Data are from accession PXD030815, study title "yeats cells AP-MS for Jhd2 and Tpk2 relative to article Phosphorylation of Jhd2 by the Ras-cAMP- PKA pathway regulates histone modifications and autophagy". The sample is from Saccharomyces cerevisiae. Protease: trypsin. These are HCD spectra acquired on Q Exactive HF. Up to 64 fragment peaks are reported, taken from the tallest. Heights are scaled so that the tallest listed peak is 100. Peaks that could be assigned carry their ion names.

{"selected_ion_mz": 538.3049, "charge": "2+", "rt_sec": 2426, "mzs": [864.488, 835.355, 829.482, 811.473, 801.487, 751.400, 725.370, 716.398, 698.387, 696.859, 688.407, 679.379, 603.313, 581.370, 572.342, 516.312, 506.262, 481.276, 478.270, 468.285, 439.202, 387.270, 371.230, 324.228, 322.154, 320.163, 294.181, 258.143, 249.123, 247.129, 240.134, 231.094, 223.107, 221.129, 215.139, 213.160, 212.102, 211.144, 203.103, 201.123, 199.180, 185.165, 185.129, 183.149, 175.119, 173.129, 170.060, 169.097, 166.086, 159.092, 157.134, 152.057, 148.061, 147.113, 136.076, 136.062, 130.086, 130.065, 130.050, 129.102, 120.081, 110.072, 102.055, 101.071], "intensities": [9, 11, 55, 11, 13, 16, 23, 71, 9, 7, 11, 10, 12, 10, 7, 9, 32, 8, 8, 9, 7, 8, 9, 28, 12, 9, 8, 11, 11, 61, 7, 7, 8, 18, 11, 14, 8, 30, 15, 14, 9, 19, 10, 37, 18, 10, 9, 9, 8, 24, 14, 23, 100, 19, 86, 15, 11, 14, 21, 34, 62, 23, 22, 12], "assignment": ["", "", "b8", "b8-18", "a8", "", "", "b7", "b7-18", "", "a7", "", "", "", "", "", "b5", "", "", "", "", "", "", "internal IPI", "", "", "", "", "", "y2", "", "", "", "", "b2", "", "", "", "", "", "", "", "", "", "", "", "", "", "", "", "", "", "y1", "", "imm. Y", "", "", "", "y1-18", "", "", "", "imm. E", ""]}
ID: TLAYGIPIVE, favoured; TLAYGPIIVE, outside chance
Observed mass: 1074.595 Da